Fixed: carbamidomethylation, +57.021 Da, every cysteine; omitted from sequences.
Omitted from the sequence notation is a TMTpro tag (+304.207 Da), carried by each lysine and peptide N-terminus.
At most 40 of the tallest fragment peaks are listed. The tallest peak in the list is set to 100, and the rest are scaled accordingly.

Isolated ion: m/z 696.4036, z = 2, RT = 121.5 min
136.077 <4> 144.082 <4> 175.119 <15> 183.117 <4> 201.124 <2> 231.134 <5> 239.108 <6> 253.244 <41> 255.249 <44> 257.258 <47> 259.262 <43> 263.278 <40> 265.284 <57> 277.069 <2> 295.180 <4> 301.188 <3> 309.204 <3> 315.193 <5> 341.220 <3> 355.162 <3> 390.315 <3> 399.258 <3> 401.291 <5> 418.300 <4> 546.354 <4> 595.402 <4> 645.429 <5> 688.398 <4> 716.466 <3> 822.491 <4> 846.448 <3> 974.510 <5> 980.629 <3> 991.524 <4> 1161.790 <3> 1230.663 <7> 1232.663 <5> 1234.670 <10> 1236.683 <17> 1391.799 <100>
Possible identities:
1) LQVACDLLR - fairly confident, 90%
Modifications: only the fixed ones
Molecular formula: C54[13C]7H107N15[15N]2O17S
Theoretical neutral mass: 1390.7927 Da
Error: -0.0 ppm
Matched intensity: 28%
Bond coverage: 6 of 8
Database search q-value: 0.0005
Protein match: Conserved oligomeric Golgi complex subunit 5 (Cog5, A0A8C2QH74)
Precursor neutral mass: 1390.793 Da
Stretches of unproven order: C5-D6
Matched peaks: {"175.119": "y1", "401.291": "y3", "846.448": "y7", "974.510": "y8", "418.300": "b1", "546.354": "b2", "645.429": "b3", "716.466": "b4", "991.524": "b6", "1391.799": "precursor"}

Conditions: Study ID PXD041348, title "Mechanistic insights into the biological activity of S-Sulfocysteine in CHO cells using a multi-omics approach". Taxon: Cricetulus griseus. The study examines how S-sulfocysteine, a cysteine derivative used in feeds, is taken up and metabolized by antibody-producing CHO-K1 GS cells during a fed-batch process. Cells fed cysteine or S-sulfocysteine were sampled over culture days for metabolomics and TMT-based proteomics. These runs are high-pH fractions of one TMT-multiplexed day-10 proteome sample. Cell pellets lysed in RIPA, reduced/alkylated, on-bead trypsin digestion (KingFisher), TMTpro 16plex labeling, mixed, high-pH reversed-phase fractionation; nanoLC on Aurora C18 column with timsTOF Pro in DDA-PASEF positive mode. The sample: run type: fraction series; strain: CHO-K1 GS; material: cells; extract: tryptic peptides, high pH reversed-phase fraction; fraction: fraction 3. The peptides result from digestion with trypsin. Instrument of acquisition: timsTOF Pro.